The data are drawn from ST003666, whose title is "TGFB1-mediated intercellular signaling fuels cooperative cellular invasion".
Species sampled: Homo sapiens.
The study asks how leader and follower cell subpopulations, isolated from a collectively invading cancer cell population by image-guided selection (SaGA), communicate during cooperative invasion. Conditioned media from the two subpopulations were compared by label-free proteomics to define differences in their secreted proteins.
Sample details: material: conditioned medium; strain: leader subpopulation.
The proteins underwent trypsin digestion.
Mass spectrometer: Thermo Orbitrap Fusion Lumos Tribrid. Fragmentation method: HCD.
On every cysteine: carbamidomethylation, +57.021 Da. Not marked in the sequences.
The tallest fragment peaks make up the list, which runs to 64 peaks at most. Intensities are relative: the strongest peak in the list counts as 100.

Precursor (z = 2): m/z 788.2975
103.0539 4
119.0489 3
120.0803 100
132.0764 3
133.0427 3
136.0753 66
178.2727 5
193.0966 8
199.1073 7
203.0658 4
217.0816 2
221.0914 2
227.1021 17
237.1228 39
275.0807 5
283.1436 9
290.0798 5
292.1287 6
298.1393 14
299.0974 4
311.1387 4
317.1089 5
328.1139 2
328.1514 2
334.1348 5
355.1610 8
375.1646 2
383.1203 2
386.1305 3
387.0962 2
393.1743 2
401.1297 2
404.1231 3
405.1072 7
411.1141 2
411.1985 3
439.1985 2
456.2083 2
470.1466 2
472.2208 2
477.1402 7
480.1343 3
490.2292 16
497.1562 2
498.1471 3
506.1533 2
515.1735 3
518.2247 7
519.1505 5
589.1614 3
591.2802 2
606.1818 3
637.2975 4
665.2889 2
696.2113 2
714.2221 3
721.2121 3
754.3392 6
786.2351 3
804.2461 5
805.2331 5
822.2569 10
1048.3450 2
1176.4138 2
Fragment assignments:
y2 +FA: 237.1228
y7: 754.3392
b2 +SD: 203.0658
b3 +N: 317.1089
b4 +C: 477.1402
b5 +E: 606.1818
b6 +D: 721.2121
b7 +T: 822.2569
b9 +PE: 1048.3450
b11 +AG: 1176.4138
y4-H2O: 439.1985
b3-H2O: 299.0974
b5-NH3: 589.1614
b7-H2O: 804.2461
b7-NH3: 805.2331
int(GY-CO): 193.0966
int(TP): 199.1073
int(DT): 217.0816
int(GY): 221.0914
int(PE): 227.1021
int(NC): 275.0807
int(YF-CO): 283.1436
int(CE): 290.0798
int(AGY): 292.1287
int(PEA): 298.1393
int(YF): 311.1387
int(TPE): 328.1514
int(PEAG): 355.1610
int(CED-H2O): 387.0962
int(NCE): 404.1231
int(CED): 405.1072
int(CEDT): 506.1533
int(PEAGY): 518.2247
int(DNCE): 519.1505
int(PEAGYF): 665.2889
Imm-F: 120.0803
Imm-C(cam): 133.0427
Imm-Y: 136.0753
Best candidate: SDNCEDTPEAGYFA
Reliability: 0.99
Elemental formula: C65H90N16O28S
Theoretical neutral mass: 1574.5831 Da
Bonds covered: 9 of 13
Source protein: Serotransferrin (TF, P02787)
Position in protein: 434-447
Protein's organism: Homo sapiens
Order not shown by the fragments: S1-D2, P8-E9, A10-G11, F13-A14